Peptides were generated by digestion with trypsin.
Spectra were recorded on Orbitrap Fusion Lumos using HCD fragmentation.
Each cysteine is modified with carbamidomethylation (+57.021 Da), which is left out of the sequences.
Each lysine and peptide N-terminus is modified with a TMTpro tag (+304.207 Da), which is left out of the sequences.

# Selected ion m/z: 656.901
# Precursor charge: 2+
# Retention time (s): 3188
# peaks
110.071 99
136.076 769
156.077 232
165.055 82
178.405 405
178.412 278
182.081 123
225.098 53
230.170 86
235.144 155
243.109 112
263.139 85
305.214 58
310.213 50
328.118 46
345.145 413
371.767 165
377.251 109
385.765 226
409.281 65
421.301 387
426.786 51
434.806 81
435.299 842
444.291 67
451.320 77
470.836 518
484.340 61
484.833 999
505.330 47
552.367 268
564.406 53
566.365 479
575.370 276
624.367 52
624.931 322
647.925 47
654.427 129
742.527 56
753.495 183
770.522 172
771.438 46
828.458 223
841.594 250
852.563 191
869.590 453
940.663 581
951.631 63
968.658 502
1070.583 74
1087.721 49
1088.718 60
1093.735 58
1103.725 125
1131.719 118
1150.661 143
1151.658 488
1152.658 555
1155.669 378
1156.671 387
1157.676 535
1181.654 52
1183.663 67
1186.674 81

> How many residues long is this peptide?
A total of 8 residues.

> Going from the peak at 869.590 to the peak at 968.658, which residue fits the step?
Observed 99.068, residue mass 99.068, matched to valine (V).

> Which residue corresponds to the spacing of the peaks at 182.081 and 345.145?
The two peaks differ by 163.064; this matches tyrosine (Y), residue mass 163.063.

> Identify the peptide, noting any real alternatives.
RPLVVVYY
ID confidence: 90%
Other contenders: none found

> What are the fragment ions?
{"b6^2": 484.833, "b5^2": 435.299, "imm(Y)": 136.076, "a6": 940.663, "b6": 968.658, "b7^2": 566.365, "b5": 869.590, "y2": 345.145, "a5": 841.594, "b4^2": 385.765, "b5-NH3": 852.563, "b4-NH3": 753.495, "b4": 770.522, "int VY-CO": 235.144, "b3-NH3": 654.427, "a7": 1103.725, "y1": 182.081, "b7": 1131.719, "b4-NH3^2": 377.251, "int VY": 263.139, "int PLVV": 409.281, "b6-NH3": 951.631, "tag ion": 305.214, "a4": 742.527, "b5-NH3^2": 426.786, "int PLV": 310.213}

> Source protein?
Protein disulfide-isomerase A4 (PDIA4, P13667), residues 412 to 419.

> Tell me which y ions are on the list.
y1 and y2.